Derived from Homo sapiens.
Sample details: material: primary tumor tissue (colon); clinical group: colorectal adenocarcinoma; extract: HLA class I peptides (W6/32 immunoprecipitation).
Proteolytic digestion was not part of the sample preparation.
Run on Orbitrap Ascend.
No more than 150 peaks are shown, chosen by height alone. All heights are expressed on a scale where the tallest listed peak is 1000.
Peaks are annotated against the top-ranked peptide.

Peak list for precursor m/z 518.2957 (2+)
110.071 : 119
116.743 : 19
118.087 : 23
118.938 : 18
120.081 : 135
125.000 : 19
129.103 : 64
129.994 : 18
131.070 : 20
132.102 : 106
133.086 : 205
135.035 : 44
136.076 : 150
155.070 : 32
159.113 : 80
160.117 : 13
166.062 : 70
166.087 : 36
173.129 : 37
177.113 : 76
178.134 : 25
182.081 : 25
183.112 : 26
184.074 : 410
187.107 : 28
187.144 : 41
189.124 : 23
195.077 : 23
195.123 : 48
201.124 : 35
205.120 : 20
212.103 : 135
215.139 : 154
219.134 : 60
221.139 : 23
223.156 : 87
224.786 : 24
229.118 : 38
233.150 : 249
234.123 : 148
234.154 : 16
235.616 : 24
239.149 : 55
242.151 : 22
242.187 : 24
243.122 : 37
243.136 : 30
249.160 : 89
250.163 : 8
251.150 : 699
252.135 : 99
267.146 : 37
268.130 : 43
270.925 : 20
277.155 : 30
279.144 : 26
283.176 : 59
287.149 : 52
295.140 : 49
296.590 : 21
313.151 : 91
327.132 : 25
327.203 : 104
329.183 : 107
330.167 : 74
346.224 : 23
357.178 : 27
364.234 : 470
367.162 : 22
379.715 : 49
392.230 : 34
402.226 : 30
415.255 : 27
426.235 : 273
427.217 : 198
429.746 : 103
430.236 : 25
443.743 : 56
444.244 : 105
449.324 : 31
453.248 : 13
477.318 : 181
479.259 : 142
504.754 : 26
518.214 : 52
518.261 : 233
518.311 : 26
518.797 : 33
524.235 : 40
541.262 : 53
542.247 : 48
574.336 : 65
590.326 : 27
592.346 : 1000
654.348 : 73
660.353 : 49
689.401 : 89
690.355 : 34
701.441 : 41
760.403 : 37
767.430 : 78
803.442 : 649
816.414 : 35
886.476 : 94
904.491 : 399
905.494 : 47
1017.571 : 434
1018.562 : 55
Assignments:
y1: 132.102
y2: 233.150
y4: 444.244
b2: 251.150
b3: 364.234
b4: 477.318
b5: 592.346
b6: 689.401
b7: 803.442
b7++: 402.226
b8: 904.491
y2-H2O: 215.139
y3-H2O: 329.183
y3-NH3: 330.167
y4-H2O: 426.235
y4-NH3: 427.217
y5-H2O: 541.262
y5-NH3: 542.247
y6-H2O: 654.348
y7-H2O: 767.430
b3-H2O: 346.224
b5-H2O: 574.336
b8-H2O: 886.476
b8-H2O++: 443.743
a2: 223.156
a4: 449.324
int. ID-CO: 201.124
int. PN: 212.103
int. ID: 229.118
int. PNT-H2O: 295.140
int. PNT: 313.151
int. DPN: 327.132
int. HLID: 479.259
immonium H: 110.071
y2 M+1: 234.154
b8 M+1: 905.494
Best match: IHLIDPNTL
Reliability: 0.99
Runners-up: none in contention
Modified residues: none; Chemical formula: C47H78N12O14; Mass error: +0.8 ppm; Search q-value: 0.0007; Protein match: 60S ribosomal export protein NMD3 (NMD3, Q96D46); Measured neutral mass: 1034.577 Da; Order not shown by the fragments: I1-H2